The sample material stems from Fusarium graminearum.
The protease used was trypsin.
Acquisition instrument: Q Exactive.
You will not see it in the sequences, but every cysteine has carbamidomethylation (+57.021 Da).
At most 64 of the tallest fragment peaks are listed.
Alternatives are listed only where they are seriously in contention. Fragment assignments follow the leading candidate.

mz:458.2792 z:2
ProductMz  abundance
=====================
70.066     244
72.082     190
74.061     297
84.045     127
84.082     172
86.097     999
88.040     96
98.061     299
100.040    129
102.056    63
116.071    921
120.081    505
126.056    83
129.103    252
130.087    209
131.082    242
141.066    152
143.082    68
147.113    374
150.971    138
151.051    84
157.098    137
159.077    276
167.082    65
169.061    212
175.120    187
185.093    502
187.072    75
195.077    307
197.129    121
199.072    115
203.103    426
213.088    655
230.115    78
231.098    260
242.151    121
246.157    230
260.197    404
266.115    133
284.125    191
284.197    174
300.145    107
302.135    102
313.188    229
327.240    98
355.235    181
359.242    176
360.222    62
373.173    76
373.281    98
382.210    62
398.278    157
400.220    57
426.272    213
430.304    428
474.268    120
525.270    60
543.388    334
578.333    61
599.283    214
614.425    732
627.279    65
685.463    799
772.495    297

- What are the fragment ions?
  imm L/I 86.10, a1 116.07, y7 685.46, y6 614.43, b2-H2O 213.09, y4 430.30, a2 203.10, y2 260.20, y1 147.11, y5 543.39, imm T 74.06, y8 772.50, internal-SA 159.08, b2 231.10, y1-H2O 129.10, internal-SA-CO 131.08, internal-AALG 313.19, y1-NH3 130.09, b3-H2O 284.13, internal-ALGL 355.24, internal-LGL 284.20, imm K-NH3 84.08, internal-SA-H2O 141.07, internal-ALG 242.15, b3 302.14, y3 373.28, internal-SAA 230.12, b4 373.17, internal-AA 143.08, b6-H2O 525.27

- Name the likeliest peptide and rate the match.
  [Acetyl]-TSAALGLLK
Posterior probability: 0.85

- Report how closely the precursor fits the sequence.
  The expected m/z is 458.2791, making the error +0.2 ppm.

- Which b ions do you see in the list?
  b2, b3 and b4.

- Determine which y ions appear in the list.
  y1, y2, y3, y4, y5, y6, y7 and y8.